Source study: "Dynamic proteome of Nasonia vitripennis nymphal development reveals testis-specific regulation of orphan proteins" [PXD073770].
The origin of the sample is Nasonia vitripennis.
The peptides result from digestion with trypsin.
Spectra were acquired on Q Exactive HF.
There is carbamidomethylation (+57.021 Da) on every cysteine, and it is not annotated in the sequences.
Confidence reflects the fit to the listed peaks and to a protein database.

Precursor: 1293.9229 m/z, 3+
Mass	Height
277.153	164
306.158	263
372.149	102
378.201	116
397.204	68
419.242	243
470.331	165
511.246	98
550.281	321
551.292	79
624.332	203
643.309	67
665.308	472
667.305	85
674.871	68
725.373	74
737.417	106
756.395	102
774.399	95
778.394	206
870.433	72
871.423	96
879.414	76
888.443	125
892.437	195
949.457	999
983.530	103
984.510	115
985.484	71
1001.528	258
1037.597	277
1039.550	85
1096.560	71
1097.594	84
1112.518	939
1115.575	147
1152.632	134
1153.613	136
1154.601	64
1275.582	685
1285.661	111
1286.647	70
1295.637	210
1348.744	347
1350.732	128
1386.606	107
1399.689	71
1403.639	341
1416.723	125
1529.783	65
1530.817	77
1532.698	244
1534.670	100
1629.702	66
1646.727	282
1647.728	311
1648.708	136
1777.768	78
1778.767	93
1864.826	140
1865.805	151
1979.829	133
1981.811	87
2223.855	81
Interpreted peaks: [(306.158, "y2 +MR"), (419.242, "y3 +L"), (550.281, "y4 +M"), (665.308, "y5 +D"), (778.394, "y6 +I"), (892.437, "y7 +N"), (949.457, "y8 +G"), (1112.518, "y9 +Y"), (1275.582, "y10 +Y"), (1403.639, "y11 +Q"), (1532.698, "y12 +E"), (1646.727, "y13 +N"), (1777.768, "y14 +M"), (1979.829, "y16 +DS"), (277.153, "b2 +IY"), (378.201, "b3 +T"), (774.399, "b7"), (888.443, "b8 +N"), (1001.528, "b9 +I"), (1285.661, "b12 +LGN"), (1416.723, "b13 +M"), (1529.783, "b14 +I"), (1386.606, "y11-NH3"), (1629.702, "y13-NH3"), (643.309, "b6-H2O"), (756.395, "b7-H2O"), (870.433, "b8-H2O"), (871.423, "b8-NH3"), (984.510, "b9-NH3"), (1097.594, "b10-NH3"), (1153.613, "b11-H2O"), (1154.601, "b11-NH3"), (1399.689, "b13-NH3"), (372.149, "NEQ internal"), (397.204, "PEGL internal"), (511.246, "PEGLN internal"), (624.332, "PEGLNI internal"), (1647.728, "y13 13C"), (1778.767, "y14 13C")]
Call: IYTPEGLNILGNMIEGNADSMNEQYYGNIDMLMR
Confidence: almost certain, 99%
PTMs: none
Monoisotopic mass: 3878.7624 Da
Precursor mass error: -4.0 ppm
Matched intensity: 73%
Cleavages seen: 22 of 33
Species: Nasonia vitripennis